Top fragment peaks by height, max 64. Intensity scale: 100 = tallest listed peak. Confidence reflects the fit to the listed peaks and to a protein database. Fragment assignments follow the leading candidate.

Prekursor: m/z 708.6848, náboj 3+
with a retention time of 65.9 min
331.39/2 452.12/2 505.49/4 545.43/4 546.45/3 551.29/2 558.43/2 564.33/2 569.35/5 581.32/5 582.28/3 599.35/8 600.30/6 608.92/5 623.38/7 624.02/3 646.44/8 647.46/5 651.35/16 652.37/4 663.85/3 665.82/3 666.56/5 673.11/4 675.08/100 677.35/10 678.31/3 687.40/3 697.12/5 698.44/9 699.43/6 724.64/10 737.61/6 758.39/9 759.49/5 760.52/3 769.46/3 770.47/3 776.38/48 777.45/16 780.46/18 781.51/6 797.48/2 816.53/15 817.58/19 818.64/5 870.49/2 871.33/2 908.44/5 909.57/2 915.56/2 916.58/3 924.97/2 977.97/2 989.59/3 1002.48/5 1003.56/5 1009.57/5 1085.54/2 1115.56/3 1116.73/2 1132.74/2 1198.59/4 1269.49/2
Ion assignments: 558.43 is b(10)++ | 564.33 is b(5) | 608.92 is b(11)++ | 651.35 is y(5) | 652.37 is y(5) isotope | 663.85 is b(12)-H2O++ | 675.08 is y(11)++ | 677.35 is b(6) | 678.31 is b(6) isotope | 724.64 is y(12)++ | 758.39 is b(7)-H2O | 759.49 is b(7)-H2O isotope | 776.38 is b(7) | 777.45 is b(7) isotope | 780.46 is y(6) | 781.51 is y(6) isotope | 908.44 is y(7) | 909.57 is y(7) isotope | 989.59 is b(17)++ | 1002.48 is b(9) | 1009.57 is y(8) | 1115.56 is b(10) | 1116.73 is b(10) isotope
Possible sequences:
* VAYTELVPEITQEPDYEK: 0.90
Mods: none
Formula: C96H146N20O34
Precursor mass error: +0.7 ppm
Intensity explained: 60%
Bond coverage: 9 of 17
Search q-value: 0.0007
Taxon: Bacteroides thetaiotaomicron
Observed mass: 2123.033 Da

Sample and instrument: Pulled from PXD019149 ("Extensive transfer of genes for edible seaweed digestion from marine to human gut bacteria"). The sample was obtained from Bacteroides thetaiotaomicron. Sample conditions: strain: 3731. The proteins had been digested by trypsin. MS instrument: LTQ Orbitrap Classic | fragmentation: CID. Fragments were measured at unit resolution, so match them within 0.5 m/z.